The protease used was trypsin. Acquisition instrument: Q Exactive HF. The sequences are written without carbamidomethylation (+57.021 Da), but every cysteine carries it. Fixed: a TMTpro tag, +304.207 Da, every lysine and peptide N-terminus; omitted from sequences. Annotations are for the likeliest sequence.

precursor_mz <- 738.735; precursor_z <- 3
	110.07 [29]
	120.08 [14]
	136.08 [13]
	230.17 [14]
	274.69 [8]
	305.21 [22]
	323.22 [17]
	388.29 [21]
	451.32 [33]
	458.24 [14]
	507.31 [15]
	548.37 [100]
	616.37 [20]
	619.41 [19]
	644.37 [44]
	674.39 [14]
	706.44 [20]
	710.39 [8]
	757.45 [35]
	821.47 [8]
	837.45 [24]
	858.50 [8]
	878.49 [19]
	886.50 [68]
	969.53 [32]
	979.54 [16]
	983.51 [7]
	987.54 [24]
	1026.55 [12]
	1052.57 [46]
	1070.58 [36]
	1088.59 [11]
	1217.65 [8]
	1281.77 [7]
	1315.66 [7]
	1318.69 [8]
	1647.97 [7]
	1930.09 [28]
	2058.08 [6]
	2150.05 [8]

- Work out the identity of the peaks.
  110.07 immonium H, 120.08 immonium F, 274.69 y2(2+), 305.21 cleaved tag, 451.32 y1, 507.31 b2, 548.37 y2, 616.37 a3, 644.37 b3, 706.44 y4, 757.45 b4, 821.47 y5, 858.50 a5, 878.49 y6, 886.50 b5, 969.53 b6-H2O, 979.54 y7, 987.54 b6, 1070.58 b7-H2O, 1088.59 b7, 1217.65 b8-H2O, 1318.69 b9-H2O

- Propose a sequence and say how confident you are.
  TTHLETTFTGDGTPK (very strong, 99%)